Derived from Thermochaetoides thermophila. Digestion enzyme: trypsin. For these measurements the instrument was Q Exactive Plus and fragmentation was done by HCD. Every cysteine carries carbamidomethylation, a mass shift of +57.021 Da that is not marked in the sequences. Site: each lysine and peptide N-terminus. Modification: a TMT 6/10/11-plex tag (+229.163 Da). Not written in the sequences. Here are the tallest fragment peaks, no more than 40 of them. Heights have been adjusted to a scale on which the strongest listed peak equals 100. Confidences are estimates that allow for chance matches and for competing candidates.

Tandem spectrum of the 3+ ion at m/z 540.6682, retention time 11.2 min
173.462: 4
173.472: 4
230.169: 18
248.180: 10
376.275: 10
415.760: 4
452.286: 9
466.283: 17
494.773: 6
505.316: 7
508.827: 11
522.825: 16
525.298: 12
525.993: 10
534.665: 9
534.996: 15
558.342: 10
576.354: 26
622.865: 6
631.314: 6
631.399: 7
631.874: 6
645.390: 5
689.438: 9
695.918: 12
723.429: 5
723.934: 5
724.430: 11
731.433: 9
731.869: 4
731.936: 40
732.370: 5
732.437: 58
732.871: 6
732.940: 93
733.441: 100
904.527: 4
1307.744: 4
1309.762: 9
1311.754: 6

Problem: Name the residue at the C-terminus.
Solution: K = lysine.

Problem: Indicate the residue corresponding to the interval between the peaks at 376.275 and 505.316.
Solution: The peaks are 129.041 apart, matching glutamate (E) with residue mass 129.043.

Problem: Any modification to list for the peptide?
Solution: No, none to report.

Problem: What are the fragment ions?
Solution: intact tag = 230.17 | y1 = 376.28 | b3^2 = 415.76 | b4^2 = 466.28 | y2 = 505.32 | b5^2 = 522.83 | precursor-18^3 = 534.67 | precursor-17^3 = 535.00 | b6^2 = 558.34 | y3 = 576.35 | b7^2 = 622.87 | y7^2 = 631.40 | y4 = 689.44 | y6 = 904.53

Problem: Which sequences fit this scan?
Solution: EKNTIAEK
Confidence: 99%

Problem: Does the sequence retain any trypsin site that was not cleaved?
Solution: 1; cleavage was missed after K2.

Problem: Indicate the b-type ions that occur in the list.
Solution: b3, b4, b5, b6 and b7.

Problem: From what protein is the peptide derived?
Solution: Eukaryotic translation initiation factor 3 subunit A (TIF32, G0SHB1, Chaetomium thermophilum), residues 704 to 711.